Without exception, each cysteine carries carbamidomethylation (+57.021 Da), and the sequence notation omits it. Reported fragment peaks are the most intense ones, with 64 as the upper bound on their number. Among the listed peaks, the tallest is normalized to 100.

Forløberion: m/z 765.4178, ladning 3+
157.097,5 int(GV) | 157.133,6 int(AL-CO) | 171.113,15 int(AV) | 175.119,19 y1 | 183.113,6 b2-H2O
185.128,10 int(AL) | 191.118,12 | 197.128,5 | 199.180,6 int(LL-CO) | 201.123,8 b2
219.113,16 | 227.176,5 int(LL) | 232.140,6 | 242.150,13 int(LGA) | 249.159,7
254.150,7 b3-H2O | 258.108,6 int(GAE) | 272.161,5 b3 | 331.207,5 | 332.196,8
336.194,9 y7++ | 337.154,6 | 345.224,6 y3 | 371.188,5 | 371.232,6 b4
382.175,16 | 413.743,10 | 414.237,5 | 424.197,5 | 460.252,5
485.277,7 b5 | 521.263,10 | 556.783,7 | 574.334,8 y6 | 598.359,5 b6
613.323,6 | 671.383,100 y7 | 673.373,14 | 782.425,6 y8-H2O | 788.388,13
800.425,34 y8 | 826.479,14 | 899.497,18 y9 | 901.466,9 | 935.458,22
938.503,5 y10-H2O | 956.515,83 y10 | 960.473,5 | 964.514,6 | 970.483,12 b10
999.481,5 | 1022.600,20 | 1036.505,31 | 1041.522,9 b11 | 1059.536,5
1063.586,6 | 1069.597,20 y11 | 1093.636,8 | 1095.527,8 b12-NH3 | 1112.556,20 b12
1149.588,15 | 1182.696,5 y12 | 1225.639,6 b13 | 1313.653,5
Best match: ISAVNLGAEDAALLGVEPGTAGLR
Confidence in the match: secure
Modifications: none | Elemental formula: C99H168N28O34 | Calculated monoisotopic mass: 2293.2278 Da | Precursor error: +1.7 ppm | Intensity explained: 60% | Cleavages seen: 16 of 23 | Species: Ruegeria pomeroyi | Neutral mass: 2293.232 Da | Order taken from the database: I1-S2, G7-D10, G19-A21, G22-L23

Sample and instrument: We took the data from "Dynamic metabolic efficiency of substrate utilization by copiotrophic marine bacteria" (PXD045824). The study's record names Alteromonas macleodii and Ruegeria pomeroyi DSS-3. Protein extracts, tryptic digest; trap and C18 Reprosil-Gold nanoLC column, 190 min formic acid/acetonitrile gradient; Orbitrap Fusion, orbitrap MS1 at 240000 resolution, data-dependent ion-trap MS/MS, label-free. The sample: strain: DSS-3; material: cells; medium: glucose + acetate. Proteins were subjected to digestion with trypsin. Instrument | Orbitrap Fusion.